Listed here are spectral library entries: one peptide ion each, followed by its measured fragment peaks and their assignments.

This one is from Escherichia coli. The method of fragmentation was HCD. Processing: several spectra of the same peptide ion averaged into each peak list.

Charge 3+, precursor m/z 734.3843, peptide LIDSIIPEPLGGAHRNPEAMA
[158.093,28]
[173.092,33]
[183.149,130]
[186.087,74] = internal GGA
[199.107,108]
[199.180,999] = a2
[201.123,58] = internal SI
[203.066,35] = internal DS
[227.175,313] = b2
[296.197,45]
[298.139,509] = internal PEA
[314.208,27] = a3
[324.155,27] = internal PEP
[342.203,163] = b3
[401.239,46]
[411.223,366] = b4-H2O
[430.238,47]
[514.323,59] = a5
[515.262,45]
[518.227,78] = y5
[524.306,145] = b5-H2O
[542.320,104] = b5
[550.780,161]
[606.301,38]
[616.303,49]
[628.313,84]
[660.826,623] = y13++
[663.831,152]
[664.333,156]
[711.332,43]
[720.874,36]
[729.350,108]
[773.874,674] = y15++
[830.415,267] = y16++
[913.470,304]
[925.430,99] = y8
[987.986,57] = y19++
[988.488,96] = y19++ isotope
[1053.482,57] = y10
[1110.505,219] = y11
[1170.604,73]
[1320.638,366] = y13
[1449.696,44] = y14
[1546.740,417] = y15
Match confidence: almost certain, 99%

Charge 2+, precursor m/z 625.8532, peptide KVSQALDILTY
[120.081,251]
[123.044,44]
[129.102,518]
[130.086,62]
[136.076,702] = immonium Y
[147.113,106]
[157.133,67] = internal AL-CO
[165.055,360]
[169.134,75]
[173.128,138]
[175.119,148]
[182.081,975] = y1
[183.149,102]
[185.128,60] = internal AL
[187.144,138] = internal LT-CO
[197.129,90] = internal LT-H2O
[199.181,60] = internal IL-CO
[201.124,144]
[215.139,267] = internal LT
[216.098,107] = internal SQ
[227.176,56] = internal IL
[228.171,48] = b2
[237.123,157]
[265.118,189] = y2-H2O
[283.129,999] = y2
[287.135,128] = internal SQA
[293.113,45]
[300.155,88] = internal ALD
[315.203,227] = b3
[378.202,119] = y3-H2O
[400.219,78] = internal SQAL
[413.240,58] = internal ALDI
[443.256,62] = internal DILT
[497.233,51]
[514.299,93] = b5
[515.244,155]
[599.388,47]
[628.328,113]
[724.398,68] = b7-H2O
[742.411,721] = b7
[827.498,119] = a8
[837.482,62] = b8-H2O
[855.494,685] = b8
[968.577,277] = b9
Match confidence: almost certain, 99%

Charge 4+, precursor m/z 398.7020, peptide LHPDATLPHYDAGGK
[110.072,999] = immonium H
[115.087,56]
[120.081,211]
[129.102,463] = y1-H2O
[130.086,244] = y1-NH3
[136.076,339] = immonium Y
[138.066,43]
[141.102,39]
[143.118,148]
[147.113,294] = y1
[158.092,63]
[159.076,57]
[162.102,93]
[166.061,465]
[169.133,50]
[175.119,297]
[178.134,86]
[183.149,38]
[185.092,51] = internal PD-CO
[185.165,127]
[186.124,107] = y2-H2O
[187.144,408] = internal TL-CO
[197.128,121] = internal TL-H2O
[201.123,60]
[204.134,163] = y2
[207.124,142]
[213.087,202] = internal PD
[215.139,105] = internal TL
[223.155,179] = a2
[230.113,136]
[234.123,317]
[236.122,61]
[244.165,198]
[251.150,956] = b2
[253.640,55]
[261.156,190] = y3
[273.134,60]
[284.124,143] = internal PDA
[295.158,54]
[332.193,420] = y4
[367.161,215]
[374.174,359] = y7++
[379.166,67]
[385.171,89] = internal PDAT
[416.156,80] = internal HYD
[422.701,338] = y8++
[447.220,175] = y5
[452.250,48]
[463.229,121] = b4
[513.209,110] = internal PHYD
[534.267,162] = b5
[610.283,514] = y6
[617.304,200] = b6-H2O
[636.317,45]
[747.341,228] = y7
[844.393,121] = y8
Match confidence: almost certain, 99%

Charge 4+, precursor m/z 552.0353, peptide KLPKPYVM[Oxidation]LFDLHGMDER
[155.081,187]
[157.133,178]
[169.097,306]
[171.112,152]
[173.092,188]
[175.119,557] = y1
[185.165,142]
[197.164,303]
[201.086,182]
[201.123,630]
[207.112,360]
[209.092,291]
[214.118,217]
[225.042,149]
[226.119,344]
[229.117,770]
[233.128,193]
[235.107,294]
[239.094,580]
[241.092,176]
[244.165,221]
[246.155,162]
[295.110,133]
[304.161,999] = y2
[311.207,283]
[339.201,153]
[372.658,180] = y6++
[393.224,317]
[429.201,135] = y7++
[444.767,172]
[466.271,681]
[480.256,386]
[494.776,239]
[500.291,255]
[526.261,152]
[526.512,203]
[530.280,189]
[543.256,344]
[559.245,153]
[580.271,175] = y14+++
[593.341,735]
[607.250,389] = y5
[616.801,166] = y10++
[617.312,638]
[652.824,161]
[655.320,177] = y16+++
[661.391,188]
[662.365,655]
[670.388,172]
[690.310,148] = y11++
[706.422,207]
[707.843,148]
[761.431,381]
[763.444,515]
[825.894,220]
[834.486,418]
[837.898,188] = y14-CH4SO++
[869.895,395] = y14++
[874.515,285]
[882.434,387]
[888.534,363]
[945.547,204]
[988.557,269]
[1065.522,147]
Match confidence: almost certain, 99%

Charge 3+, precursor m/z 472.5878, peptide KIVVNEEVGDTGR
[101.071,115]
[102.055,366] = immonium E
[110.072,180]
[112.087,48] = immonium R-NH3
[115.087,42]
[120.081,64]
[129.102,360]
[130.050,41]
[130.087,83]
[136.076,222]
[143.118,107]
[147.113,144]
[158.092,118] = y1-NH3
[159.077,50] = internal TG
[159.113,55]
[166.061,95]
[171.113,40]
[173.056,34] = internal GD
[173.129,108]
[175.119,369] = y1
[183.113,59]
[183.149,113]
[185.092,55]
[185.165,303] = internal IV-CO
[197.129,63]
[197.165,32]
[201.124,70] = internal EV-CO
[212.103,78]
[213.087,127]
[213.160,120] = internal IV
[215.114,52] = y2-NH3
[215.139,89]
[226.119,62]
[228.134,47]
[229.118,42] = internal EV
[232.141,77] = y2
[241.082,49] = internal EE-H2O
[242.186,40] = b2
[243.134,52]
[244.093,114] = internal NE
[259.093,46] = internal EE
[260.197,86]
[285.134,120]
[289.161,33]
[313.260,37] = a3
[333.188,583] = y3
[341.255,127] = b3
[342.157,58]
[373.135,69] = internal NEE
[440.323,117] = b4
[448.215,130] = y4
[487.226,48] = y5-H2O
[505.237,999] = y5
[537.340,102] = b5-NH3
[554.367,67] = b5
[604.305,444] = y6
[666.383,58] = b6-NH3
[667.388,67]
[683.410,196] = b6
[733.357,320]
[774.416,87]
[784.458,66] = a7
[795.429,57] = b7-NH3
[812.452,213] = b7
Match confidence: almost certain, 99%